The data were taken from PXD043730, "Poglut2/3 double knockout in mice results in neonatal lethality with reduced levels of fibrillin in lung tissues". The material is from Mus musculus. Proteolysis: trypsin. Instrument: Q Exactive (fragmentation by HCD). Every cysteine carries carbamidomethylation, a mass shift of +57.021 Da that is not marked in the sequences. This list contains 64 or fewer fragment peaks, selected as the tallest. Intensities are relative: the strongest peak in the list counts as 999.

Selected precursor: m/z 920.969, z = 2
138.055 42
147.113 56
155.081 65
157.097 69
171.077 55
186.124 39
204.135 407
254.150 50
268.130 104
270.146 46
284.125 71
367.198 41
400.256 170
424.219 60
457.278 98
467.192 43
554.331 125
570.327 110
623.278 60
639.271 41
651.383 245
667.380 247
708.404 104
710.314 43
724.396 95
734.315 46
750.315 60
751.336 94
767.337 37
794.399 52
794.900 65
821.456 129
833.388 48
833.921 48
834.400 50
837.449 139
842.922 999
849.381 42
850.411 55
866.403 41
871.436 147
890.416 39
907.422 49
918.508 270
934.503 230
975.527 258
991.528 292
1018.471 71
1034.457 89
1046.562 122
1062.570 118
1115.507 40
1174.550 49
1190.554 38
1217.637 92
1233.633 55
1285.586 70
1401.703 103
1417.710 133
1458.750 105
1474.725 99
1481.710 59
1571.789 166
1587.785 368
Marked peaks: 147.113 -> y1 +K; 204.135 -> y2 +G; 400.256 -> y4 +PV; 457.278 -> y5 +G; 570.327 -> y6 +P[+15.9949]; 667.380 -> y7 +P; 724.396 -> y8 +G; 837.449 -> y9 +P[+15.9949]; 934.503 -> y10 +P; 991.528 -> y11 +G; 1062.570 -> y12 +A; 1233.633 -> y14 +GN; 1417.710 -> y16 +PS; 1474.725 -> y17 +G; 1587.785 -> y18 +P[+15.9949]; 794.399 -> y18++; 842.922 -> y19++ +P; 871.436 -> y20++ +G; 157.097 -> b2 +VG; 254.150 -> b3 +P; 367.198 -> b4 +P[+15.9949]; 424.219 -> b5 +G; 850.411 -> b10; 907.422 -> b11 +G; 1174.550 -> b14 +PP[+15.9949]G; 186.124 -> y2-H2O; 833.921 -> y19-H2O++; 834.400 -> y19-NH3++; 833.388 -> b10-NH3; 890.416 -> b11-NH3; 155.081 -> internal GP; 171.077 -> internal P[+15.9949]G; 268.130 -> internal GPP[+15.9949]; 794.900 -> y18++ 13C
Top candidate: VGPP[+15.9949]GPSGNAGPP[+15.9949]GPP[+15.9949]GPVGK (confidence 0.45); VGPP[+15.9949]GP[+15.9949]SGNAGPP[+15.9949]GPPGPVGK (confidence 0.10); VGPP[+15.9949]GP[+15.9949]SGNAGPPGPP[+15.9949]GPVGK (confidence 0.05); VGPP[+15.9949]GPSGNAGPP[+15.9949]GP[+15.9949]PGPVGK (confidence 0.05)